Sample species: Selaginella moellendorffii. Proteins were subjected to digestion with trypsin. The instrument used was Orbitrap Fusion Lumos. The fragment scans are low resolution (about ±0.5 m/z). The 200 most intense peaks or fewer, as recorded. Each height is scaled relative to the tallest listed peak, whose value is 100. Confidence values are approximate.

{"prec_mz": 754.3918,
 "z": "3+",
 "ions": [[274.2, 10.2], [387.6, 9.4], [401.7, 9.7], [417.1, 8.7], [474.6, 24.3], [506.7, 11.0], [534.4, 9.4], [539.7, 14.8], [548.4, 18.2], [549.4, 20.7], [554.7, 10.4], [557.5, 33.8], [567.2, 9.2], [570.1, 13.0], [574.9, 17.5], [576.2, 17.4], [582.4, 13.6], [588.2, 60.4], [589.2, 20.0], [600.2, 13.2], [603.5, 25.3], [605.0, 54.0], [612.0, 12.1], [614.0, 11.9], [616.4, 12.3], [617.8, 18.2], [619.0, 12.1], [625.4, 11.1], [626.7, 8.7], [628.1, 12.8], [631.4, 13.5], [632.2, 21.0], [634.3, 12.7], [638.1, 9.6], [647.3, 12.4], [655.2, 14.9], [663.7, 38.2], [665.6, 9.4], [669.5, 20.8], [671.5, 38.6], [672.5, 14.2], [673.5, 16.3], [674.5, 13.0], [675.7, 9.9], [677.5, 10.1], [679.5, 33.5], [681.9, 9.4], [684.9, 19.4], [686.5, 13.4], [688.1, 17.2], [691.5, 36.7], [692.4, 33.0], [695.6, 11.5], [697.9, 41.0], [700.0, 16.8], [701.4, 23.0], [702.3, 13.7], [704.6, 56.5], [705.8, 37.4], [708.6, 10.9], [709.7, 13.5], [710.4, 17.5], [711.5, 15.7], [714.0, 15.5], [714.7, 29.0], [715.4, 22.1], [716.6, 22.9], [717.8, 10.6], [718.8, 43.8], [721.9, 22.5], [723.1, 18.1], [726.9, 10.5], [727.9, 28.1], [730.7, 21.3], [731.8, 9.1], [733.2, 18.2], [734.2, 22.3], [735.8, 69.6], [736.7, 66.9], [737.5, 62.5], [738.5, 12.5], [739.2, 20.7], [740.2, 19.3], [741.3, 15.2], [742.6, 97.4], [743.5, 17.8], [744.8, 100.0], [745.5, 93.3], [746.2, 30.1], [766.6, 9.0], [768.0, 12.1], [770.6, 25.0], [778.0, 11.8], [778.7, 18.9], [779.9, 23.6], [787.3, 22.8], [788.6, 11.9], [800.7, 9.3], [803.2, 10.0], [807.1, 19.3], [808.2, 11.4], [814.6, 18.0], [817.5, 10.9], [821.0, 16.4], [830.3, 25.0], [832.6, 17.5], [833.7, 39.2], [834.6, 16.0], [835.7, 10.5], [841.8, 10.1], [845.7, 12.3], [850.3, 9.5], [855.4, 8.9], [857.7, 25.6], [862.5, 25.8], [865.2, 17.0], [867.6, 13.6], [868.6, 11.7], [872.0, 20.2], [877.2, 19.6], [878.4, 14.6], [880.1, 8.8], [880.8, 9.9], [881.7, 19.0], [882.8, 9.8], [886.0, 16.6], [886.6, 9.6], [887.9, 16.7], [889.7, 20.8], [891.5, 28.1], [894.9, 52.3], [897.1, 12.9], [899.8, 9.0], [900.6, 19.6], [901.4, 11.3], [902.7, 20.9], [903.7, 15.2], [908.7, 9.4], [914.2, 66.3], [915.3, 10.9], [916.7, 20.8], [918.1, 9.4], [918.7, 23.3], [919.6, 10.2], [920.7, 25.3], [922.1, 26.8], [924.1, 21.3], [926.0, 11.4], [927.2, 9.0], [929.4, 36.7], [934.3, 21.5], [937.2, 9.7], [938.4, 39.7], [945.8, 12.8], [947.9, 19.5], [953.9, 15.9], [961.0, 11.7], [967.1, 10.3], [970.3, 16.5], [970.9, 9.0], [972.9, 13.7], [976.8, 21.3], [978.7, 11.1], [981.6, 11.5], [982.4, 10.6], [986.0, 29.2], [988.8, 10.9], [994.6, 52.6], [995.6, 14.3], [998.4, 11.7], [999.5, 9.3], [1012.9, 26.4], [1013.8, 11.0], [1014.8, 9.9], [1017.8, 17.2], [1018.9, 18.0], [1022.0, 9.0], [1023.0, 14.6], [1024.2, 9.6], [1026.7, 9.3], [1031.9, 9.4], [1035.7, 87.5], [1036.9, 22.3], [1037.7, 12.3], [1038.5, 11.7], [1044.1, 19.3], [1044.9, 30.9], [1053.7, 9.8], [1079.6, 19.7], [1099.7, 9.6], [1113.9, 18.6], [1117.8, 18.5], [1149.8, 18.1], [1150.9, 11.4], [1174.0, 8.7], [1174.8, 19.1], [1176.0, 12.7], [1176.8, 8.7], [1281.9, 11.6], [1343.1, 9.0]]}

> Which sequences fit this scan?
- GLLRSDQELTLDSETESIVR | 99%

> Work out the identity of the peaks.
1035.7 y9
735.8 y19+++
704.6 y6
994.6 b18++
697.9 y18+++
938.4 b17++
833.7 y7
671.5 b12++
557.5 b10++
603.5 y5
920.7 y8
830.3 b15++
474.6 y4
1036.9 y9 isotope
834.6 y7 isotope
387.6 y3